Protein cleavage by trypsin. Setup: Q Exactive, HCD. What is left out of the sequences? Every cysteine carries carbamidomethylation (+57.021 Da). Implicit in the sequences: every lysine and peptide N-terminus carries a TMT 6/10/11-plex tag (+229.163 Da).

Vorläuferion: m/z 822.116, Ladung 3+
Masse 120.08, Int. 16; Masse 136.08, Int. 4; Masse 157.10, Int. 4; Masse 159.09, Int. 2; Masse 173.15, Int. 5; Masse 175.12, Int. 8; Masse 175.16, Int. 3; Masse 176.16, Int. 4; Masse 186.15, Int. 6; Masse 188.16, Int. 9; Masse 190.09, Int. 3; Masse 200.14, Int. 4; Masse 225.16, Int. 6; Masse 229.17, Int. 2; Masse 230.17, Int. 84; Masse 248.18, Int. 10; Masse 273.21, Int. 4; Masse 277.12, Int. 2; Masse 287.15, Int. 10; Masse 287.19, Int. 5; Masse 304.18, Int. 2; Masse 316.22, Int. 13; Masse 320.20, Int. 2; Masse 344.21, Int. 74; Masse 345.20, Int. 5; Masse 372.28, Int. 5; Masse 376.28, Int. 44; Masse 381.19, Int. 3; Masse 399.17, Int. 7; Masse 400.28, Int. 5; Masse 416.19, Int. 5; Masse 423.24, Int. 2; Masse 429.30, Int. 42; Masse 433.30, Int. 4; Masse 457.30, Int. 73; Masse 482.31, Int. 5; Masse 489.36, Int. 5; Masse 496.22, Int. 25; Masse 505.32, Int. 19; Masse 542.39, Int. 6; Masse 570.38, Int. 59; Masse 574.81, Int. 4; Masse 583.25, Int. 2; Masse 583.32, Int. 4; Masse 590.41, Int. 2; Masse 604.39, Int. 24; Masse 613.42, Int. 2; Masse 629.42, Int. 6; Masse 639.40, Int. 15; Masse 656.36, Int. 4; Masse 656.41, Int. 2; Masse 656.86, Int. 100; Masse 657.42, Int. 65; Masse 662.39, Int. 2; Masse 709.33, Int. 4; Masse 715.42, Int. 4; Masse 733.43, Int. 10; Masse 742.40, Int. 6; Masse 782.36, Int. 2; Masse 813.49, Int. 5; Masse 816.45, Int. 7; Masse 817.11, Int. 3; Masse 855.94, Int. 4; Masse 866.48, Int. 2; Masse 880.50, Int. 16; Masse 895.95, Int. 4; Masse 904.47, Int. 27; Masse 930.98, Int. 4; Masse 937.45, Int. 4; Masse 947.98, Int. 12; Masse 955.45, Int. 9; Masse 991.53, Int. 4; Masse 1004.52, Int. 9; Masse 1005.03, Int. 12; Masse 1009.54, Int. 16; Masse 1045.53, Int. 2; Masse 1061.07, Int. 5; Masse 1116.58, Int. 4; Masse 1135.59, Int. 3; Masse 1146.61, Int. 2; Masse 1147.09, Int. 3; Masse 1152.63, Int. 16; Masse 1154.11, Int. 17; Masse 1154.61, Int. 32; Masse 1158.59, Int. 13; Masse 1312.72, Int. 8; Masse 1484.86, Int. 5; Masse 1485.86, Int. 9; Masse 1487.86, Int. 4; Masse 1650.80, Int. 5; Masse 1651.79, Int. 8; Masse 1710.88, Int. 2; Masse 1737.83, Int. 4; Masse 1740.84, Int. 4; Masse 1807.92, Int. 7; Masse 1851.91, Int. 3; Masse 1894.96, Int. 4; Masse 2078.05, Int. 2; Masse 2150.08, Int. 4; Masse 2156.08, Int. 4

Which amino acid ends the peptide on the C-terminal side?
Lysine, i.e. K.

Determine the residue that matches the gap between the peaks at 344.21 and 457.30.
Subtraction gives 113.09, which matches the residue mass of leucine or isoleucine (L/I) (113.08).

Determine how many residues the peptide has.
Number of residues: 16.

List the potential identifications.
NIISPPWDFREFEVEK [firm, 99%]

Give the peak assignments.
656.86 is y8++; 230.17 is intact tag; 344.21 is b1; 457.30 is b2; 657.42 is b4; 570.38 is b3; 376.28 is y1; 429.30 is a2; 904.47 is y12++; 496.22 is int. PPWD; 604.39 is y3; 505.32 is y2; 120.08 is imm. F; 1152.63 is b8; 880.50 is y5; 1009.54 is y6; 639.40 is b4-H2O; 316.22 is a1; 947.98 is y13++; 1005.03 is y14++ 13C; 733.43 is y4; 1004.52 is y14++; 1312.72 is y8; 399.17 is int. PWD; 1807.92 is y12; 816.45 is precursor-NH3+++; 542.39 is a3; 629.42 is a4; 1061.07 is y15++; 991.53 is y6-H2O; 895.95 is y12-NH3++; 715.42 is y4-H2O; 574.81 is y7-NH3++; 855.94 is y11++; 583.32 is y7++; 930.98 is b13++; 1894.96 is y13; 1135.59 is b8-NH3; 381.19 is int. PPW; 159.09 is imm. W; 277.12 is int. EF; 1710.88 is y11; 304.18 is int. FR

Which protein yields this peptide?
Cell division cycle protein 16 homolog (CDC16, Q13042), residues 557 to 572.